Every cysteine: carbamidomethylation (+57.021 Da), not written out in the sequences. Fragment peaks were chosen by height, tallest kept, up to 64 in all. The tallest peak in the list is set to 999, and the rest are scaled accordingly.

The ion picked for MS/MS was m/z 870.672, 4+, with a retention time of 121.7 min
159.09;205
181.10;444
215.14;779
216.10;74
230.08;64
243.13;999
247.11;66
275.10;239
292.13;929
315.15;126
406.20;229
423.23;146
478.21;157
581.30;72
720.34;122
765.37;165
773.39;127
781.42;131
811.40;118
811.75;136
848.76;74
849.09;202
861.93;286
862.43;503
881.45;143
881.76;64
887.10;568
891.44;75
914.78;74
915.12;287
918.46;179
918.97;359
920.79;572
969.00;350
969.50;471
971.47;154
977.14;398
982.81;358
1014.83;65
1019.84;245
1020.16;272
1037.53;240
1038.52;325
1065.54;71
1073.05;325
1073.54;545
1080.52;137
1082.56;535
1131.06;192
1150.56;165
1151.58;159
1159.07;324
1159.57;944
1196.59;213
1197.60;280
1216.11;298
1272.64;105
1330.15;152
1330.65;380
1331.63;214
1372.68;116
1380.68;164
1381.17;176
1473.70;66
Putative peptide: LEYQWTNNIGDAHTIGTRPDN[Deamidated]GMLSLGVSYR, probability 0.90
PTMs: deamidation on N21 | Explained intensity: 63% | Source protein: Outer membrane protein A (ompA, P0A911) | Organism: Escherichia coli | Neutral mass: 3478.659 Da | Order taken from the database: L1-E2, A12-H13, G16-D20, G22-L24, S25-L26, G27-R31
Assignments: [(581.30, "y5"), (781.42, "y7 +SL"), (1082.56, "y10 +GML"), (1197.60, "y11 +N[Deamidated]"), (862.43, "y16²⁺"), (918.97, "y17²⁺ +I"), (969.50, "y18²⁺ +T"), (1073.54, "y20²⁺ +AH"), (1131.06, "y21²⁺ +D"), (1159.57, "y22²⁺ +G"), (773.39, "y22³⁺"), (1216.11, "y23²⁺ +I"), (849.09, "y24³⁺ +N"), (1330.15, "y25²⁺ +N"), (887.10, "y25³⁺"), (1380.68, "y26²⁺ +T"), (920.79, "y26³⁺"), (1473.70, "y27²⁺ +W"), (982.81, "y27³⁺"), (243.13, "b2 +LE"), (406.20, "b3 +Y"), (720.34, "b5 +QW"), (1065.54, "y10-NH3"), (1150.56, "y22-H2O²⁺"), (215.14, "a2"), (216.10, "int. TN"), (292.13, "int. YQ"), (315.15, "int. QW"), (478.21, "int. YQW"), (159.09, "imm W"), (1330.65, "y25²⁺ iso1")]

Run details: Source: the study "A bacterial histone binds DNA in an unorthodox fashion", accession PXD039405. Recorded for this sample: organism: Bdellovibrio bacteriovorus; material: cells; extract: whole cell extract; method: Q Exactive, HCD, 120 min gradient. The enzyme used for digestion was trypsin. Spectra were acquired by HCD fragmentation.